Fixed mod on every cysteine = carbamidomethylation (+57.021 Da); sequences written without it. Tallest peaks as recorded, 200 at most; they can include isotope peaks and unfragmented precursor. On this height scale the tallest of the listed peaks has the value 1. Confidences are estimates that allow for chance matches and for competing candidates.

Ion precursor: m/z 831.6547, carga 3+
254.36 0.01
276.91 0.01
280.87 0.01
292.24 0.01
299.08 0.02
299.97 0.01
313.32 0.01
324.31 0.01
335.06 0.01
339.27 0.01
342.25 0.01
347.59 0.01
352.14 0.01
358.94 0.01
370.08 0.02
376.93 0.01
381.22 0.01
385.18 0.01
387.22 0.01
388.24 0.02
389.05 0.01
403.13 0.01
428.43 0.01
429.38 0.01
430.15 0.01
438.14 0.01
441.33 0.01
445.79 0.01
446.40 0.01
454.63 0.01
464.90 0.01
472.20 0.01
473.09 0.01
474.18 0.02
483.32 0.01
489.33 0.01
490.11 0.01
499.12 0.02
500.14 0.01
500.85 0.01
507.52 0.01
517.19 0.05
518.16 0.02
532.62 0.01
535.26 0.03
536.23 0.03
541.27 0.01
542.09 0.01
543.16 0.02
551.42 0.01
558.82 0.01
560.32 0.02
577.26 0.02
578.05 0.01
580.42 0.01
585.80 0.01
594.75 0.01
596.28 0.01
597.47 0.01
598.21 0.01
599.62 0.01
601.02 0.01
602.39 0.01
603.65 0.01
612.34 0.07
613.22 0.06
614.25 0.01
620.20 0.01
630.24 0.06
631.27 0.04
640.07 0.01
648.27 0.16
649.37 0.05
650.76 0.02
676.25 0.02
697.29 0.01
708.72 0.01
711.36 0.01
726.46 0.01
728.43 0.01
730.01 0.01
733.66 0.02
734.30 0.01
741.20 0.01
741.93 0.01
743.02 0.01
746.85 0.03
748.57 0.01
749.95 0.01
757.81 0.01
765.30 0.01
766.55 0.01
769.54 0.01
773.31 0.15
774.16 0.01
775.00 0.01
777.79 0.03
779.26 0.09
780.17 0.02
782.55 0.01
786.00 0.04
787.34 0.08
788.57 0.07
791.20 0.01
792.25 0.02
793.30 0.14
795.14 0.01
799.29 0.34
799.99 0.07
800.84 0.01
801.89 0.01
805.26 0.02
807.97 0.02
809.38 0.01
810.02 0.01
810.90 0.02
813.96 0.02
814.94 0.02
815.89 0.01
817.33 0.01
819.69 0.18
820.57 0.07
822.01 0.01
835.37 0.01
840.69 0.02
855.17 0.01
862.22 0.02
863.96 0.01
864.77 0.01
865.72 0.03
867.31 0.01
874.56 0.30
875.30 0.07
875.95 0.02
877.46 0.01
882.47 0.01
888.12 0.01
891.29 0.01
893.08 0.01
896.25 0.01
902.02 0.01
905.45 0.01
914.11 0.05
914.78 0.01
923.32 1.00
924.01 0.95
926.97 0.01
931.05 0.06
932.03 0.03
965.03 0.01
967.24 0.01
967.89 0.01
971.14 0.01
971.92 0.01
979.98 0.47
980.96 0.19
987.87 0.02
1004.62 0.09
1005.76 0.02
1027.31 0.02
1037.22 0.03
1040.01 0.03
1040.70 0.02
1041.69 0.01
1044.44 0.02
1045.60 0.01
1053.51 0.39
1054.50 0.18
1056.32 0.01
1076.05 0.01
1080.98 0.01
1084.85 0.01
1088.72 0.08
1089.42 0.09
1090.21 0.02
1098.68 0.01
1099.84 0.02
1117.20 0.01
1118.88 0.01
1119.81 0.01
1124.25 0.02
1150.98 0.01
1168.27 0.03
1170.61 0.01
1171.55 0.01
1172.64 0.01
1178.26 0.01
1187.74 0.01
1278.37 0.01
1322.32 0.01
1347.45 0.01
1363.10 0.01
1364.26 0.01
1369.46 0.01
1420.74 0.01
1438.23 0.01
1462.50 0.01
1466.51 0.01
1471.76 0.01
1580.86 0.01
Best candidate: ASSAAFLPS(ph)DS(ph)EEGEEERPSHT [45%] or ASSAAFLPS(ph)DSEEGEEERPS(ph)HT [15%] or ASSAAFLPS(ph)DSEEGEEERPSHT(ph) [10%] or ASSAAFLPSDS(ph)EEGEEERPS(ph)HT [10%]
The fragments leave the site open.
Protein's organism: Mus musculus; Observed mass: 2491.942 Da
Annotation, assuming the first: 517.19 b6-H2O; 518.16 b6-H2O isotope; 535.26 b6; 630.24 b7-H2O; 648.27 b7; 649.37 b7 isotope; 773.31 y20-H2O+++ or y20-NH3+++; 779.26 y20+++; 799.29 prec-H3PO4+++; 819.69 b15++; 874.56 y15-H3PO4++ or y14++; 923.32 y15++; 931.05 y16-H3PO4++; 979.98 y16++; 1004.62 y17-H3PO4++; 1040.01 y18-H3PO4++; 1044.44 y17-H2O++; 1053.51 y17++; 1168.27 y20++

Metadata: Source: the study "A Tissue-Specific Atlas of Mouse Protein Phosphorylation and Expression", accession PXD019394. The material is from Mus musculus. Sample conditions: run type: fraction series; material: testis; extract: phosphopeptides, SCX-IMAC enrichment; fraction: 6. Protein cleavage by trypsin. The measurements used LTQ Orbitrap as the mass spectrometer and CID for fragmentation. The fragment scans are low resolution (about ±0.5 m/z).